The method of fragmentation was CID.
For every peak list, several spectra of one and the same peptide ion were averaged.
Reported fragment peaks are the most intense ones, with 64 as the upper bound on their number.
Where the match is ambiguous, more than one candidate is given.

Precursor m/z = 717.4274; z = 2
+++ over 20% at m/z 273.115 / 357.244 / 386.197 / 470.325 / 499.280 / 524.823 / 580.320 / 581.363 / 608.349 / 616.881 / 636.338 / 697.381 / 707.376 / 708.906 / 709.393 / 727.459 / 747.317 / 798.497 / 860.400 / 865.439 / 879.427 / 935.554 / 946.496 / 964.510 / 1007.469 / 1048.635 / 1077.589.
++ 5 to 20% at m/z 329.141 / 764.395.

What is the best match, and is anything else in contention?
SNAILHAGTVLPIK (almost certain)

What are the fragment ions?
* 273.115 = b3
* 357.244 = y3
* 386.197 = b4
* 470.325 = y4
* 499.280 = b5
* 524.823 = y10²⁺
* 581.363 = y11²⁺
* 608.349 = a6
* 616.881 = y12²⁺
* 636.338 = b6
* 707.376 = b7
* 708.906 = precursor-NH3²⁺
* 727.459 = y7
* 764.395 = b8
* 798.497 = y8
* 865.439 = b9
* 935.554 = y9
* 946.496 = b10-H2O
* 964.510 = b10
* 1048.635 = y10
* 1077.589 = b11

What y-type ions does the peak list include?
y3, y4, y7, y8, y9, y10, y11 and y12.